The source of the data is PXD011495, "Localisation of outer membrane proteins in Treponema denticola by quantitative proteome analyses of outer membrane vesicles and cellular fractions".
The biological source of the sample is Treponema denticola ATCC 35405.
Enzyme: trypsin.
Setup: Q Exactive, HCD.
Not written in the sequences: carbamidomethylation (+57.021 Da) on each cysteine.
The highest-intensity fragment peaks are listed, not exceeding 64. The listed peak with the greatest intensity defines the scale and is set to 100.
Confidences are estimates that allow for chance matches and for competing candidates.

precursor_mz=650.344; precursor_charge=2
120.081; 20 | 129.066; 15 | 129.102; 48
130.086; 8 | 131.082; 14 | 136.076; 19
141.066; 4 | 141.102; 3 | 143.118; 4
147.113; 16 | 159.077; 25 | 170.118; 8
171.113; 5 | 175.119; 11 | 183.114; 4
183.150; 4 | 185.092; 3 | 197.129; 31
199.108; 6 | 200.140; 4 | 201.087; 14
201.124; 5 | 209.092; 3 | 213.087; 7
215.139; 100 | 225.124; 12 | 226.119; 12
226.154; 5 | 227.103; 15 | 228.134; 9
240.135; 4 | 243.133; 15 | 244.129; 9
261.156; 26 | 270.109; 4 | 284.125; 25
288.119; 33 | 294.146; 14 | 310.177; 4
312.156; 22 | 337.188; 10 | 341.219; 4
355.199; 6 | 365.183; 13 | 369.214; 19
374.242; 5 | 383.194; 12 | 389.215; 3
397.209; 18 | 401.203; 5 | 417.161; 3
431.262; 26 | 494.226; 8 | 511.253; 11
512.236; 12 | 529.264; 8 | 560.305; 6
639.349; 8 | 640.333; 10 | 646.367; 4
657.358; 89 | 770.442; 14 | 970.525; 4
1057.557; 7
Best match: EISAEIPEGLNK
Est. probability: 99%
Chemical formula: C56H94N14O21 | Theoretical neutral mass: 1298.6718 Da | Share of listed intensity explained: 73% | Bond coverage: 10 of 11 | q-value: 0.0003 | Protein match: Na(+)-translocating NADH-quinone reductase, C subunit (nqrC, Q73PG3) | Residues: 57-68 | Taxon: Treponema denticola | Measured neutral mass: 1298.673 Da
Interpreted peaks:
  147.11 y1
  261.16 y2
  374.24 y3
  431.26 y4
  560.31 y5
  657.36 y6
  770.44 y7
  970.53 y9
  1057.56 y10
  243.13 b2
  401.20 b4
  129.10 y1-18
  130.09 y1-17
  244.13 y2-17
  639.35 y6-18
  640.33 y6-17
  225.12 b2-18
  312.16 b3-18
  383.19 b4-18
  512.24 b5-18
  215.14 a2
  131.08 int SA-28
  141.07 int SA-18
  143.12 int GL-28
  159.08 int SA
  171.11 int GL
  183.11 int IS-18
  199.11 int PE-28
  200.14 int LN-28
  201.09 int AE
  201.12 int IS
  209.09 int PE-18
  227.10 int PE
  228.13 int LN
  270.11 int SAE-18
  284.13 int PEG
  288.12 int SAE
  397.21 int IPEG
  511.25 int PEGLN